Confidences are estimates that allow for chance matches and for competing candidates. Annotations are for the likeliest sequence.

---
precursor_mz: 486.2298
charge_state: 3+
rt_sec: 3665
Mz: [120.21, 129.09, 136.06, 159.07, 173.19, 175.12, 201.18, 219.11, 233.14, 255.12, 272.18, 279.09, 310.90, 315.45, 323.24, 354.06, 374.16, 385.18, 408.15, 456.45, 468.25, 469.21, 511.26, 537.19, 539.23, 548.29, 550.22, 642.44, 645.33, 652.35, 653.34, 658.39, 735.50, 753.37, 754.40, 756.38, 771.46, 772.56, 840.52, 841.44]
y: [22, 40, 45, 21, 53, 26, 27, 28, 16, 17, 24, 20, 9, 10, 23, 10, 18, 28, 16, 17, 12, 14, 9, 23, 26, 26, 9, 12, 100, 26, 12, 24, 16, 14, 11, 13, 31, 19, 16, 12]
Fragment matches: 175.12 -> y1+ | 272.18 -> y2+ | 408.15 -> b3+ | 537.19 -> b4+ | 756.38 -> y6-NH3+
Shortlist:
  YDEEFQPYLPR | 90%
Precursor mass error: +0.4 ppm
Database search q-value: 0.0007

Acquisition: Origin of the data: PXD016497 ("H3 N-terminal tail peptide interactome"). Material from Xenopus laevis was analysed. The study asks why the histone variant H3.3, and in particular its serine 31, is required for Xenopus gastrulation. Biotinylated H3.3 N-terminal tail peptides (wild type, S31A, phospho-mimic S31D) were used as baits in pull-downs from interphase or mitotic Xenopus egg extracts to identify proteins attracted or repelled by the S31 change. Experimental condition: material: egg extract; extract: biotinylated H3.3 N-terminal tail peptide pull-down, streptavidin beads. Protease: trypsin. Recorded with HCD fragmentation (instrument: Orbitrap Fusion).